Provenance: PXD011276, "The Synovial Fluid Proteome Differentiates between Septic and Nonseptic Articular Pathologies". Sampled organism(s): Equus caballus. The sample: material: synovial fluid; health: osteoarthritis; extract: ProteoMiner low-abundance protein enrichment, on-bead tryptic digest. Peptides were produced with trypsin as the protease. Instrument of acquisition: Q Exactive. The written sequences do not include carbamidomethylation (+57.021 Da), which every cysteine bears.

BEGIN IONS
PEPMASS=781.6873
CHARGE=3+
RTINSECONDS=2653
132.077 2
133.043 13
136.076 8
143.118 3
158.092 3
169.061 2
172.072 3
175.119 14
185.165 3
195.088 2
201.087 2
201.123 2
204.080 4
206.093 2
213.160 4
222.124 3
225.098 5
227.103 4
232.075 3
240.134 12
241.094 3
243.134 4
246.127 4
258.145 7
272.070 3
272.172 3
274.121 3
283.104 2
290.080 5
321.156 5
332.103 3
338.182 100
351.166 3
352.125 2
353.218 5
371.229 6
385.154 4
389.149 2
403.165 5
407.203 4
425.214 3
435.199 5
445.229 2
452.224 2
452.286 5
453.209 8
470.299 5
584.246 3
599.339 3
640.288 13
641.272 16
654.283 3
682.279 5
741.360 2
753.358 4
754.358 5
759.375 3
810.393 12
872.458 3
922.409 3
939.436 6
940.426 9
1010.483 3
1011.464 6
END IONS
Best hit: EKLVECLEGNCAEGLGMN[+0.9840]YR
Certainty: 90%
Lower-ranked matches: none
Elemental formula: C96H155N27O35S3; Calculated mass: 2342.0341 Da; Error: +2.5 ppm; Share of listed intensity explained: 76%; Cleavages seen: 14 of 19; Residues whose order the peaks leave open: E1-K2, E8-C11, E13-G14
Ions assigned: 338.182 y2; 641.272 y5; 175.119 y1; 133.043 immonium C(cam); 240.134 b2-H2O; 940.426 y8; 136.076 immonium Y; 453.209 y3; 258.145 b2; 1011.464 y9; 371.229 b3; 470.299 b4; 290.080 internal-EC; 321.156 y2-NH3; 452.286 b4-H2O; 403.165 internal-ECL; 435.199 y3-H2O; 754.358 y6; 353.218 b3-H2O; 246.127 internal-CL-CO; 385.154 internal-ECL-H2O; 213.160 internal-LV; 204.080 internal-CA-CO; 243.134 internal-LE; 232.075 internal-CA; 272.070 internal-EC-H2O; 158.092 y1-NH3; 274.121 internal-CL; 172.072 internal-GN; 185.165 internal-LV-CO; 584.246 y4; 922.409 y8-H2O; 759.375 b6; 872.458 b7; 599.339 b5; 332.103 internal-GNC; 389.149 internal-VEC; 741.360 b6-H2O; 201.087 internal-AE